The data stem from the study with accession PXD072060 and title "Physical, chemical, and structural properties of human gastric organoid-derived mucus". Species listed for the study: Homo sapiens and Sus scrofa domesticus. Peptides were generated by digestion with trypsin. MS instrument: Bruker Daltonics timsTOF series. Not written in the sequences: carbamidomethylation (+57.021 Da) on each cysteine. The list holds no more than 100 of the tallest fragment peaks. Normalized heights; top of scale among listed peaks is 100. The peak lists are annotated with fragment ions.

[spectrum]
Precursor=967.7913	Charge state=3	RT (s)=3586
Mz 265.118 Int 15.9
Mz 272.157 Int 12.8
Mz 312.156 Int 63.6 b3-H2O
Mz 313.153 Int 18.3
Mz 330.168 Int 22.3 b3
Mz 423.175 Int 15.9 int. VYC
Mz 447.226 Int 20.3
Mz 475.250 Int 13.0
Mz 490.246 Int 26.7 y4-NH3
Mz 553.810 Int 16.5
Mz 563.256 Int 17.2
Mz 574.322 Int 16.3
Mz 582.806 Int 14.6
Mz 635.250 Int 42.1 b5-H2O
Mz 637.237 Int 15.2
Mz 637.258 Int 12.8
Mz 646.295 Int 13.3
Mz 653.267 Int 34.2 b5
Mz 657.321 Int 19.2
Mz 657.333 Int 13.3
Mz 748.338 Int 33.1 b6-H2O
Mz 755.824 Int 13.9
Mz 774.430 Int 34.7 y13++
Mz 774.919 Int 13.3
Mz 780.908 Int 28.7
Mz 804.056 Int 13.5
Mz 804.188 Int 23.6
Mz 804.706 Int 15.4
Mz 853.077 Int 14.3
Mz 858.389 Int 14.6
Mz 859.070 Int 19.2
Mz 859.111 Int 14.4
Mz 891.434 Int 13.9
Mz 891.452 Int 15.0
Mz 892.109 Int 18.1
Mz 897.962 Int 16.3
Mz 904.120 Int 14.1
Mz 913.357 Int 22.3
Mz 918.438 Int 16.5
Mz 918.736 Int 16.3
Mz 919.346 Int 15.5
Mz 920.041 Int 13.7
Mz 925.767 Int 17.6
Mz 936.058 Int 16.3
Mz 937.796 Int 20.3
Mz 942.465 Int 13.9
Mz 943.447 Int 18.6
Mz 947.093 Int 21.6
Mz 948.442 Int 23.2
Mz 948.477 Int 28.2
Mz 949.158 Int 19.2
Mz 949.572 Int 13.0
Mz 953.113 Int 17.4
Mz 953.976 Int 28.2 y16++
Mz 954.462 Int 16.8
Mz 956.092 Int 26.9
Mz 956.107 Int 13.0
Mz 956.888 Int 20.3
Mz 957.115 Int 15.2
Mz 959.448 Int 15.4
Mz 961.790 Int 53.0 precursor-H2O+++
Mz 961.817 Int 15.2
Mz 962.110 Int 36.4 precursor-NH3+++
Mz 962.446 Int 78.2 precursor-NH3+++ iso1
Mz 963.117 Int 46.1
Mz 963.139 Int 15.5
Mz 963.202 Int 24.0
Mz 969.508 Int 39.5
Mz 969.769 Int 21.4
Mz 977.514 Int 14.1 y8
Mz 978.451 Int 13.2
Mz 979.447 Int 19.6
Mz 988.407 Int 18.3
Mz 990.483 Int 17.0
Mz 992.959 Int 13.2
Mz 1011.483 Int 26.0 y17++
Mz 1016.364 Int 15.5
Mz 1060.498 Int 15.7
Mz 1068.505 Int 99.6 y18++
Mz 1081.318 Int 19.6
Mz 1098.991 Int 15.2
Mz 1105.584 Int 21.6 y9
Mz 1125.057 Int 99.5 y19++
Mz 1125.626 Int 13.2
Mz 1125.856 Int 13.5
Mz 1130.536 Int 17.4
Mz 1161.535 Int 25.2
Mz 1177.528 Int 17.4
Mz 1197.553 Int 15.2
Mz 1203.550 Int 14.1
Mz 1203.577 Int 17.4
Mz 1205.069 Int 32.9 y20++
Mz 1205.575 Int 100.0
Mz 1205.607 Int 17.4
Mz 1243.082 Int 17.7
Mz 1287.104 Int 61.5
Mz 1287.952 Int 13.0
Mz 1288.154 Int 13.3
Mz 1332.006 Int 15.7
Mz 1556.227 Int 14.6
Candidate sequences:
* ETVYCLNDDDETEVLKEDIIQGFR	0.90
Molecular formula: C124H193N31O47S; Monoisotopic mass: 2900.3386 Da; Matched intensity: 33%; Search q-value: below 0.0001; Protein match: X-ray repair cross-complementing protein 5 (XRCC5, P13010); Position in protein: 292-315; Species: Homo sapiens